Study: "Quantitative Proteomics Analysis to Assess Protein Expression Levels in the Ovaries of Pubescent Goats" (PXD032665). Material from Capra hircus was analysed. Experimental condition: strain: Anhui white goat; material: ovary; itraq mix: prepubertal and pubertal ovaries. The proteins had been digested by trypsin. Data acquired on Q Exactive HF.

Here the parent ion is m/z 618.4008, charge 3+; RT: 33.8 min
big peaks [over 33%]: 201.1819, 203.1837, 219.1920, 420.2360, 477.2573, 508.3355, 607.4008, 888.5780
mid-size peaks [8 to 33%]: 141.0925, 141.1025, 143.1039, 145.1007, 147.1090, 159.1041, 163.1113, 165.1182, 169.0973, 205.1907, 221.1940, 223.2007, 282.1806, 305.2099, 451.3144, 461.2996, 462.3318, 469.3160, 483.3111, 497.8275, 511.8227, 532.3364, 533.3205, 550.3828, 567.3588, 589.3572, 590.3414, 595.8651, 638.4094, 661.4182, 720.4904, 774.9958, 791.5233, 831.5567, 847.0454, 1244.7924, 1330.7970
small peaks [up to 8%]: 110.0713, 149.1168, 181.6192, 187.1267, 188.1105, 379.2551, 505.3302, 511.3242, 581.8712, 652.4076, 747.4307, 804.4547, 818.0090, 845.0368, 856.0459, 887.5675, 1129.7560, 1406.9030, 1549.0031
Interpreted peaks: 451.3144 [y1], 550.3828 [y2], 791.5233 [y5], 888.5780 [y6], 420.2360 [b1], 533.3205 [b2], 483.3111 [b3 2+], 595.8651 [b6 2+], 652.4076 [b7 2+], 305.2099 [cleaved tag]
Rank 1: (+304.21)-DIK(+304.21)PGALVK(+304.21), highly likely
PTMs: an iTRAQ 8-plex tag on the N-terminus, an iTRAQ 8-plex tag on K3 and an iTRAQ 8-plex tag on K9 | Error: -5.8 ppm | Intensity explained: 26% | Bonds covered: 7 of 8 | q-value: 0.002 | Protein match: Protein RRP5 homolog (PDCD11, A0A8C2R1B4) | Protein positions: 449-457 | Taxon: Capra hircus | Observed mass: 1852.181 Da | Cleavage: one end was not made by the enzyme | Order taken from the database: G5-A6